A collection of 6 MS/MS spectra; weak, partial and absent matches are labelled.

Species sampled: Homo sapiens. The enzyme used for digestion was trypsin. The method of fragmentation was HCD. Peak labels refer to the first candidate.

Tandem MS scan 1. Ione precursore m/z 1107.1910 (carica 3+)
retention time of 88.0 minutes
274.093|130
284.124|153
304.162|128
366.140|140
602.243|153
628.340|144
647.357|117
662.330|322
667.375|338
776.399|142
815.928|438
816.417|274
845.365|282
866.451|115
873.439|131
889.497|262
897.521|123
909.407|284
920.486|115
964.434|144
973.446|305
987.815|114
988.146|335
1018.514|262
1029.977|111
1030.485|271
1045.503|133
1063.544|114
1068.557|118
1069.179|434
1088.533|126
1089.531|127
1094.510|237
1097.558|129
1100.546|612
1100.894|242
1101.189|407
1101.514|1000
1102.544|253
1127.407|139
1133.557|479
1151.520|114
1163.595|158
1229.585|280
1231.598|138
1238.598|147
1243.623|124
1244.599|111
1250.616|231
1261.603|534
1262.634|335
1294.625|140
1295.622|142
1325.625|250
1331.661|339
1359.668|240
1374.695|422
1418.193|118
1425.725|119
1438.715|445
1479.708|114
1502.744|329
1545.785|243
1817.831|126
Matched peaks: 304.162 y2+ +ER, 647.357 y5+ +MLV, 776.399 y6+ +E, 889.497 y7+ +L, 1018.514 y8+ +E, 1133.557 y9+ +D, 1261.603 y10+ +Q, 1374.695 y11+ +L, 1502.744 y12+ +Q, 815.928 y13++ +K, 873.439 y14++ +D, 1102.544 y18++, 1295.622 y21++ +EQE, 1359.668 y22++ +K, 602.243 b6+, 1229.585 b11+, 845.365 b15++, 1817.831 b16+ +K, 909.407 b16++, 973.446 b17++ +Q, 1029.977 b18++ +L, 1151.520 b20++ +QD, 1243.623 y10-H2O+, 1244.599 y10-NH3+, 964.434 b17-H2O++, 1101.189 p-H2O+++, 1101.514 p-NH3+++, 1030.485 b18++ isotope
Best match: DAGDKDKEQELSEEDKQLQDELEMLVER
P(correct): 0.99
Competing matches: -
Theoretical neutral mass: 3318.5409 Da
Precursor mass error: +3.1 ppm
Explained intensity: 50%
Bond coverage: 15 of 27

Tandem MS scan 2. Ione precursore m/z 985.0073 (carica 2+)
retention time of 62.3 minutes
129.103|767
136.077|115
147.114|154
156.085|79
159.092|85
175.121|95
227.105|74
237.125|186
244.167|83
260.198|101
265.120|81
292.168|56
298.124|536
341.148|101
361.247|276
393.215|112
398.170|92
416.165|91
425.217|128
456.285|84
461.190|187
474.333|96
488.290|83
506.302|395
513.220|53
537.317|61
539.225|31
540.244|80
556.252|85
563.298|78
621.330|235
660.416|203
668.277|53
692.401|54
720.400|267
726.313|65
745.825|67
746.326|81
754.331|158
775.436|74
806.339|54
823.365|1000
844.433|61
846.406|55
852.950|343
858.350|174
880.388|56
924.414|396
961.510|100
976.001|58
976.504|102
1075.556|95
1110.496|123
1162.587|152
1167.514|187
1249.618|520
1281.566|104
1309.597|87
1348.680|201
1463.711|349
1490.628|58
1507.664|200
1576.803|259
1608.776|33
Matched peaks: 147.114 y1+ +K, 260.198 y2+ +I, 361.247 y3+ +T, 474.333 y4+ +I, 660.416 y5+ +W, 775.436 y6+ +D, 961.510 y8+ +GE, 1075.556 y9+ +N, 1162.587 y10+ +S, 1249.618 y11+ +S, 1348.680 y12+ +V, 1463.711 y13+ +D, 1576.803 y14+ +I, 852.950 y15++ +K, 265.120 b2+ +TY, 393.215 b3+ +K, 506.302 b4+ +I, 621.330 b5+ +D, 720.400 b6+ +V, 1309.597 b12+, 1608.776 b14+ +WI, 129.103 y1-H2O+, 844.433 y15-NH3++, 488.290 b4-H2O+, 846.406 b15-H2O++, 237.125 a2+, 692.401 a6+, 976.001 p-H2O++, 976.504 p-NH3++, 292.168 int(YK), 456.285 int(KIDV), 136.077 imm. Y, 159.092 imm. W
Best match: TYKIDVSSNGEDWITIK
P(correct): 0.99
Competing matches: -
Theoretical neutral mass: 1967.9840 Da
Precursor mass error: +8.1 ppm
Explained intensity: 56%
Bond coverage: 14 of 16

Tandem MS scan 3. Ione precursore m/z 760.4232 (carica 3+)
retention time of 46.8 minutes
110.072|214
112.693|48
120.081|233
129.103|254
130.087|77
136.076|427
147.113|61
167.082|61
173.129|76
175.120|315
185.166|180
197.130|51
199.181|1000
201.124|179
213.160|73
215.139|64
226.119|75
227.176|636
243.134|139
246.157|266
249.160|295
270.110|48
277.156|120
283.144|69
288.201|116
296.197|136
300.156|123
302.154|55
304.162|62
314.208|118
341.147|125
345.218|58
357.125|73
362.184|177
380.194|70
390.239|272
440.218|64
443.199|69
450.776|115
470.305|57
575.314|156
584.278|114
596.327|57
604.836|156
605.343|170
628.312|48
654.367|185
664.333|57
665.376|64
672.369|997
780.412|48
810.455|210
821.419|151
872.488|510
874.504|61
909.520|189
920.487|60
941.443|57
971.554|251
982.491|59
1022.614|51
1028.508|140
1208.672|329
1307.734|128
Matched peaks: 175.120 y1+ +R, 246.157 y2+ +A, 575.314 y5+ +SLE, 672.369 y6+ +P, 872.488 y8+ +LS, 971.554 y9+ +V, 227.176 b2+ +LL, 314.208 b3+ +S, 470.305 b4+ +R, 810.455 b7+ +PQD, 909.520 b8+ +V, 1022.614 b9+ +L, 1208.672 b11+ +EG, 604.836 b11++, 1307.734 b12+ +V, 654.367 b12++, 296.197 b3-H2O+, 596.327 b11-NH3++, 199.181 a2+, 173.129 int(LS-CO), 185.166 int(VL-CO), 201.124 int(LS), 213.160 int(VL), 215.139 int(LE-CO), 226.119 int(PQ), 243.134 int(LE), 300.156 int(LEG), 341.147 int(PQD), 440.218 int(PQDV), 605.343 b11++ isotope
Best match: LLSRPQDVLEGVVLSPSLEAR isolated at M+1
P(correct): 0.90
Competing matches: -
Theoretical neutral mass: 2277.2692 Da
Explained intensity: 64%
Bond coverage: 13 of 20

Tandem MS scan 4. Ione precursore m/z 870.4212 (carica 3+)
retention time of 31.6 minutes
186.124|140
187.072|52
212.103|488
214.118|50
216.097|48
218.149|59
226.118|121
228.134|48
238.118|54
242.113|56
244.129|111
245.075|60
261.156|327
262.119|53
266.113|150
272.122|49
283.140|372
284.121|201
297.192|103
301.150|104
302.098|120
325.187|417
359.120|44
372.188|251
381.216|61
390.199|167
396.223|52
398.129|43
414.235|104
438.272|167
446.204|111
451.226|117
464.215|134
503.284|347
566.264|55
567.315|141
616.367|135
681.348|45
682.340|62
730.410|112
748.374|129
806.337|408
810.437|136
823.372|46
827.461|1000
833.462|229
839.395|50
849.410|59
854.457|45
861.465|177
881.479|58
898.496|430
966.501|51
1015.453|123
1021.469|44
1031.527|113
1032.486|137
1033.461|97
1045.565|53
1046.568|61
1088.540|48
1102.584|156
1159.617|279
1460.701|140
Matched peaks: 261.156 y2+ +NK, 390.199 y3+ +E, 503.284 y4+ +L, 616.367 y5+ +I, 730.410 y6+ +N, 827.461 y7+ +P, 414.235 y7++, 898.496 y8+ +A, 1045.565 y9+ +F, 1102.584 y10+ +G, 1159.617 y11+ +G, 1460.701 y14+ +GDE, 301.150 b2+ +[+43.0058]-EK, 464.215 b3+ +Y, 244.129 y2-NH3+, 372.188 y3-H2O+, 810.437 y7-NH3+, 881.479 y8-NH3+, 283.140 b2-H2O+, 284.121 b2-NH3+, 446.204 b3-H2O+, 1032.486 b9-H2O+, 1033.461 b9-NH3+, 186.124 int(GK), 187.072 int(DA), 212.103 int(PN), 214.118 int(NV), 216.097 int(TN), 228.134 int(NI), 245.075 int(DE), 262.119 int(GGF), 272.122 int(VGD), 302.098 int(GDE), 325.187 int(PNI), 359.120 int(GDEG), 396.223 int(APNI), 438.272 int(PNIL), 567.315 int(PNILE), 1046.568 y9+ isotope
Best match: [+43.0058]-EKYGKDATNVGDEGGFAPNILENK
P(correct): 0.99
Competing matches: -
Theoretical neutral mass: 2608.2405 Da
Precursor mass error: +0.5 ppm
Explained intensity: 74%
Bond coverage: 13 of 23

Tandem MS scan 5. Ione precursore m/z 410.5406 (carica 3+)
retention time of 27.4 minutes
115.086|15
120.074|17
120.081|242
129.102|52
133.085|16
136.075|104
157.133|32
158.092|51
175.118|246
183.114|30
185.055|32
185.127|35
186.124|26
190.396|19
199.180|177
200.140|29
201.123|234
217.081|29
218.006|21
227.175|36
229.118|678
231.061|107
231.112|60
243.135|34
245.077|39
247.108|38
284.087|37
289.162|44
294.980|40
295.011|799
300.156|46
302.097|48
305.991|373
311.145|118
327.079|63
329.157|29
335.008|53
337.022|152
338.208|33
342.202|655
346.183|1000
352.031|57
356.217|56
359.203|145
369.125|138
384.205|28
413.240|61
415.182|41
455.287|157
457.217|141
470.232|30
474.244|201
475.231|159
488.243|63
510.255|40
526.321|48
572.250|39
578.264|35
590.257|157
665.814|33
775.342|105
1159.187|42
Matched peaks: 175.118 y1+ +R, 289.162 y2+ +N, 346.183 y3+ +G, 475.231 y4+ +Q[+0.9840], 590.257 y5+ +D, 775.342 y7+ +AN, 229.118 b2+ +VE, 342.202 b3+ +I, 455.287 b4+ +I, 526.321 b5+ +A, 158.092 y1-NH3+, 329.157 y3-NH3+, 457.217 y4-H2O+, 572.250 y5-H2O+, 201.123 a2+, 157.133 int(IA-CO), 185.127 int(IA), 199.180 int(II-CO), 217.081 int(DQ[+0.9840]-CO), 227.175 int(II), 243.135 int(EI), 245.077 int(DQ[+0.9840]), 302.097 int(DQ[+0.9840]G), 338.208 int(EII-H2O), 356.217 int(EII)
Best match: VEIIANDQ[+0.9840]GNR
P(correct): 0.45
Competing matches: VEILANDQ[+0.9840]GNR [0.45]
The sequence fits with Ile and with Leu.

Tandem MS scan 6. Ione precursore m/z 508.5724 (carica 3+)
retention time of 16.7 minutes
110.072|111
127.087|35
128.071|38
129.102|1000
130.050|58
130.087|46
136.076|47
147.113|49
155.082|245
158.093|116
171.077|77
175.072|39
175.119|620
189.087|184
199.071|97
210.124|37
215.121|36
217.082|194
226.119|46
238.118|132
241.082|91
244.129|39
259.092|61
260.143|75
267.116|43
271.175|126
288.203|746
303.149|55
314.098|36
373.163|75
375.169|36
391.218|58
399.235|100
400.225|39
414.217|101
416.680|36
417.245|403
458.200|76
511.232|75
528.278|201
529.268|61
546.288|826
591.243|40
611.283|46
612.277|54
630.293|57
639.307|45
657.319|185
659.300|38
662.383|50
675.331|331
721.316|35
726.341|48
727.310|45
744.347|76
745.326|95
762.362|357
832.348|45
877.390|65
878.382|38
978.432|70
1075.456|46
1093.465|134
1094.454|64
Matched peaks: 175.119 y1+ +R, 288.203 y2+ +I, 417.245 y3+ +E, 546.288 y4+ +E, 675.331 y5+ +E, 762.362 y6+ +S, 877.390 y7+ +D, 1093.465 y9+ +DT, 611.283 y10++ +K, 303.149 b2+ +[+43.0058]-KM, 158.093 y1-NH3+, 271.175 y2-NH3+, 399.235 y3-H2O+, 528.278 y4-H2O+, 657.319 y5-H2O+, 1075.456 y9-H2O+, 414.217 b3-NH3+, 630.293 b5-NH3+, 745.326 b6-NH3+, 373.163 b6-NH3++, 832.348 b7-NH3+, 416.680 b7-NH3++, 189.087 int(DT-CO), 199.071 int(DT-H2O), 217.082 int(DT), 241.082 int(EE-H2O), 244.129 int(KD), 259.092 int(EE), 260.143 int(MK), 375.169 int(MKD)
Best match: [+43.0058]-KMKDTDSEEEIR
P(correct): 0.99
Competing matches: -
Theoretical neutral mass: 1522.6933 Da
Precursor mass error: +1.3 ppm
Explained intensity: 65%
Bond coverage: 9 of 11